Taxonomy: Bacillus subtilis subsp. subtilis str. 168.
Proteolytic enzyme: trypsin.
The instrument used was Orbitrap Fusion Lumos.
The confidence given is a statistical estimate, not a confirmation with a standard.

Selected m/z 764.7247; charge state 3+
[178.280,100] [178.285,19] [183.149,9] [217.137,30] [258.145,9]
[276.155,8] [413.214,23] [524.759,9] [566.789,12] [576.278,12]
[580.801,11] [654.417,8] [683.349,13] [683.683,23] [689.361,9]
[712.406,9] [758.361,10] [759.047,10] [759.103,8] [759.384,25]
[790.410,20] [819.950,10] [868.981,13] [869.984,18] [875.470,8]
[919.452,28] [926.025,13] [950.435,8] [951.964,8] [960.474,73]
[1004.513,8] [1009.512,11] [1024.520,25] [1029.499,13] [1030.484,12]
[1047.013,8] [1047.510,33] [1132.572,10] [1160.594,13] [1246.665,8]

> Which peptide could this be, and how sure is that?
MIKPIEYEQLQETLYHEK - 0.99

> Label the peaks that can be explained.
a2 = 217.14, y2-18 = 258.15, y2 = 276.16, y3 = 413.21, b9^2 = 566.79, y4 = 576.28, y9^2 = 580.80, y16^3 = 683.35, y16^3 isotope = 683.68, y5 = 689.36, b6 = 712.41, prec-17^3 = 759.05, prec-17^3 isotope = 759.38, y6 = 790.41, b7 = 875.47, y7 = 919.45, y15-17^2 = 951.96, y15^2 = 960.47, b8 = 1004.51, y16^2 = 1024.52, y8-18 = 1029.50, y8-17 = 1030.48, y8 = 1047.51, b9 = 1132.57, y9 = 1160.59